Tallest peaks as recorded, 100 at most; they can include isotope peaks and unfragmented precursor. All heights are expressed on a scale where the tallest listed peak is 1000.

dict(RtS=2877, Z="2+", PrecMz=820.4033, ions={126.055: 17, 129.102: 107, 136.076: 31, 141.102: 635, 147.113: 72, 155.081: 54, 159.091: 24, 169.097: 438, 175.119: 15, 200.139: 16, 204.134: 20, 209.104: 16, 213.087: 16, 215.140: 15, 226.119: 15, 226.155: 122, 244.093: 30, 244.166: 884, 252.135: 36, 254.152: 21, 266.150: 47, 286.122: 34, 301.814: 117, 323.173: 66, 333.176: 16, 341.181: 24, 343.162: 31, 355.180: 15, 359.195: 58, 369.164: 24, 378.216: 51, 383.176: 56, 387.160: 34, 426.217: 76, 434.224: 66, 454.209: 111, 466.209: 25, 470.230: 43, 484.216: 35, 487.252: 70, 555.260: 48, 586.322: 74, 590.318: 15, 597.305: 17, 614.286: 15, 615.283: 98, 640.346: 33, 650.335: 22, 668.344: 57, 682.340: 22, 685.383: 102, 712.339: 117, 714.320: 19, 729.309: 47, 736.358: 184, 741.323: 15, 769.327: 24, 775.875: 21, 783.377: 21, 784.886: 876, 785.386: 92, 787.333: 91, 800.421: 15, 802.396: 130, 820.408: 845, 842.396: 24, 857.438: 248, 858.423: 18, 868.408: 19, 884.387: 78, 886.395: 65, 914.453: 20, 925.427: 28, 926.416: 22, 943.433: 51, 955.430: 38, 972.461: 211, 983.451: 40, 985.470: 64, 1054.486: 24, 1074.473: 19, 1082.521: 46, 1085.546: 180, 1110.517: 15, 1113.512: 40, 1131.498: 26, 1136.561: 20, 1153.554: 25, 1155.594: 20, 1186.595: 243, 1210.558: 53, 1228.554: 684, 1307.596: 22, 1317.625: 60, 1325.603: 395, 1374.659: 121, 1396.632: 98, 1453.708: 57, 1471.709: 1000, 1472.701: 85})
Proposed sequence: APPGMTLDGDVVQDPK (0.99)
Modified residues: none; Calculated monoisotopic mass: 1638.7923 Da; Matched intensity: 74%; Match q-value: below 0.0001; Protein: F-box domain-containing protein (SMACR_03506, A0A8S8ZLG3); Position in protein: 304-319; Species: Sordaria macrospora; Measured neutral mass: 1638.792 Da; Stretches of unproven order: none
Matched peaks: y1-H2O = 129.102; a2 = 141.102; y1 = 147.113; int. PG = 155.081; b2 = 169.097; int. DP = 213.087; int. TL = 215.140; y2-H2O = 226.155; int. QD = 244.093; y2 = 244.166; int. PPG = 252.135; b3 = 266.150; int. PGM = 286.122; b4 = 323.173; y3-H2O = 341.181; int. VQD = 343.162; y3 = 359.195; int. PPGM = 383.176; a5 = 426.217; b5 = 454.209; y4-NH3 = 470.230; y4 = 487.252; b6 = 555.260; y5 = 586.322; int. PPGMTL = 597.305; int. PGMTLD = 615.283; a7 = 640.346; b7-H2O = 650.335; b7 = 668.344; y6 = 685.383; y14++ = 736.358; y15-H2O++ = 775.875; b8 = 783.377; y15++ = 784.886; y15++ isotope = 785.386; y7 = 800.421; p++ = 820.408; y8 = 857.438; b10 = 955.430; y9 = 972.461; b11 = 1054.486; y10 = 1085.546; b12 = 1153.554; y11 = 1186.595; y12 = 1317.625; y13 = 1374.659; b14 = 1396.632; y14-H2O = 1453.708; y14 = 1471.709; y14 isotope = 1472.701

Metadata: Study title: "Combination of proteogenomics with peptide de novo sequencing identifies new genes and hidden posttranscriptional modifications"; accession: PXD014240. Taxonomy: Sordaria macrospora. Sample details: strain: R19027 (wild type); genotype: wild type; genome: PRJNA391581; material: mycelium; time: 7 days; medium: BMM liquid medium; method: trypsin digestion, pH 8. The protease here was trypsin.